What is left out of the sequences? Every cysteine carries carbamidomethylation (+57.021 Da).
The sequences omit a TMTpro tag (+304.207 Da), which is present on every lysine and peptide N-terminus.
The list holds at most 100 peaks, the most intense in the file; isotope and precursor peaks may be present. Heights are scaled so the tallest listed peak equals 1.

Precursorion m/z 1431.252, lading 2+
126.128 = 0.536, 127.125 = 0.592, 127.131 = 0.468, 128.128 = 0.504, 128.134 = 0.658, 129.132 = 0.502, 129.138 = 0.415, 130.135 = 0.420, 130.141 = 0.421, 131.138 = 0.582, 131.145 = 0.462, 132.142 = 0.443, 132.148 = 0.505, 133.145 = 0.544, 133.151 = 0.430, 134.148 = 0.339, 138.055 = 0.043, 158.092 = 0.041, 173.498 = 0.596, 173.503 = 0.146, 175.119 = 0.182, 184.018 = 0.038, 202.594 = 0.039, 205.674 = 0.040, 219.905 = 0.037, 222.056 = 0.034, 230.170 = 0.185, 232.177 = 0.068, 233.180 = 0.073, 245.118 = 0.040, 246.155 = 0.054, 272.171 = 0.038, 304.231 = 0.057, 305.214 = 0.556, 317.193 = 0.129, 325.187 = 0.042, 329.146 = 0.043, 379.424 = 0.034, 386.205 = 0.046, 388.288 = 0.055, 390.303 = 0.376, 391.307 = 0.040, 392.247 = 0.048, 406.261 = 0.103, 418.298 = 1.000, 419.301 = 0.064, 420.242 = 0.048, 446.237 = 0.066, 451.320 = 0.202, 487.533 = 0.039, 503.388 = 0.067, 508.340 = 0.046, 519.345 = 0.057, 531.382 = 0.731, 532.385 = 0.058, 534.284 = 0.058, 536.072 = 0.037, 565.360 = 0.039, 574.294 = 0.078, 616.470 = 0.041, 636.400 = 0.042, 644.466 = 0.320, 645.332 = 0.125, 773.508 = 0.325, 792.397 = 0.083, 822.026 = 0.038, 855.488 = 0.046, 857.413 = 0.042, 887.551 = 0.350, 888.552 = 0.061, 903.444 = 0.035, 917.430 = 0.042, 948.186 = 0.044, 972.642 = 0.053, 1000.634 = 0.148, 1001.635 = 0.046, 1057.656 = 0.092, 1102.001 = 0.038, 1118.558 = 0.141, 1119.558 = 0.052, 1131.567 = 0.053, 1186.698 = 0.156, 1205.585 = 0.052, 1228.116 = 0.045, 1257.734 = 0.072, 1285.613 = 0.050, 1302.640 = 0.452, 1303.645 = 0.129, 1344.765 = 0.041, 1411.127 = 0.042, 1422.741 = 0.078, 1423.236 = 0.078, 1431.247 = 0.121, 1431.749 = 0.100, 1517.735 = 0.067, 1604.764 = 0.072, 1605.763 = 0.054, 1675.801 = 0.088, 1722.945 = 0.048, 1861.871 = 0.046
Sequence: ILLENLGEASSQPSPTQFAQEAAR (high, 99%)
Molecular formula: C118[13C]7H202N32[15N]2O42 | Monoisotopic mass: 2860.4891 Da | Cleavages seen: 20 of 23 | Organism: Rattus norvegicus | Neutral mass: 2860.489 Da
Fragment annotation: y1 +R = 175.119, y2 +A = 246.155, y3 +A = 317.193, y4 +E = 446.237, y5 +Q = 574.294, y6 +A = 645.332, y7 +F = 792.397, y10 +PTQ = 1118.558, y11 +S = 1205.585, y12 +P = 1302.640, y14 +SQ = 1517.735, y15 +S = 1604.764, y16 +A = 1675.801, y18 +GE = 1861.871, b1 +I = 418.298, b2 +L = 531.382, b3 +L = 644.466, b4 +E = 773.508, b5 +N = 887.551, b6 +L = 1000.634, b7 +G = 1057.656, b8 +E = 1186.698, b9 +A = 1257.734, b10 +S = 1344.765, y1-NH3 = 158.092, y12-NH3 = 1285.613, a1 = 390.303, a2 = 503.388, a3 = 616.470, a6 = 972.642, parent-NH3 2+ = 1422.741, parent 2+ = 1431.247, int AQE = 329.146, intact tag = 305.214, reporter ion = 126.128, reporter ion = 127.125, reporter ion = 127.131, reporter ion = 128.128, reporter ion = 128.134, reporter ion = 129.132, reporter ion = 129.138, reporter ion = 130.135, reporter ion = 130.141, reporter ion = 131.138, reporter ion = 131.145, reporter ion = 132.142, reporter ion = 132.148, reporter ion = 133.145, reporter ion = 133.151, reporter ion = 134.148, a1 isotope = 391.307, b1 isotope = 419.301, b2 isotope = 532.385, b5 isotope = 888.552, b6 isotope = 1001.635, y10 isotope = 1119.558, y12 isotope = 1303.645, parent-NH3 2+ isotope = 1423.236, parent 2+ isotope = 1431.749, y15 isotope = 1605.763

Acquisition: This one is from Rattus norvegicus. Digestion was done with trypsin. Acquisition details: instrument Orbitrap Fusion, fragmentation HCD.